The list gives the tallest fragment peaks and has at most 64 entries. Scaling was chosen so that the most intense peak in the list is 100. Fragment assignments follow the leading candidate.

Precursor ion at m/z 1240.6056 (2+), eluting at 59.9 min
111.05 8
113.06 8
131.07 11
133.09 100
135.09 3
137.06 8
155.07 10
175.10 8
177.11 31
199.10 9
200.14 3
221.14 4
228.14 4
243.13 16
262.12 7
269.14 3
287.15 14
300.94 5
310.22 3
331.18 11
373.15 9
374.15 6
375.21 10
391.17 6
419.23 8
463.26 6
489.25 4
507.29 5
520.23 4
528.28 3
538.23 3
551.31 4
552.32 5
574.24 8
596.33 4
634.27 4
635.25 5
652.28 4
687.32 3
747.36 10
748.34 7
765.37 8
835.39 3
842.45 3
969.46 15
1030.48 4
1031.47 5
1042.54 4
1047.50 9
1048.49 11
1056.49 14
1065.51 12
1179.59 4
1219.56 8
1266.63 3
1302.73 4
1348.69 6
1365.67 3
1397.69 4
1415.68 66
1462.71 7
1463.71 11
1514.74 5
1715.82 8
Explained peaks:
373.15	b_3-H2O
374.15	y_3
375.21	internal FNI
391.17	b_3
489.25	internal NFNI
520.23	b_4-H2O
538.23	b_4
574.24	y_5
634.27	b_5-H2O
635.25	b_5-NH3
652.28	b_5
687.32	y_6
747.36	b_6-H2O
748.34	b_6-NH3
765.37	b_6
969.46	y_9
1047.50	b_9-H2O
1048.49	b_9-NH3
1056.49	y_10
1065.51	b_9
1219.56	y_11
1415.68	y_13
1514.74	y_14
1715.82	y_16
Peptide: EFNFNISNVPVYSPNAIAEHSM
Conf.: 0.99
Modified residues: none
Elemental formula: C111H162N28O35S
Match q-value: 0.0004
Measured neutral mass: 2479.197 Da
Order not fixed by the main ion series: E1-N3, S7-N8, P10-V11, P14-A16, A18-E19, H20-M22

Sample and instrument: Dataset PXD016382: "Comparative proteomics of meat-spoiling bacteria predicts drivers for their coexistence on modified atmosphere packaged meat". The enzyme used for digestion was trypsin. Instrument = Q Exactive HF-X; fragmentation = HCD.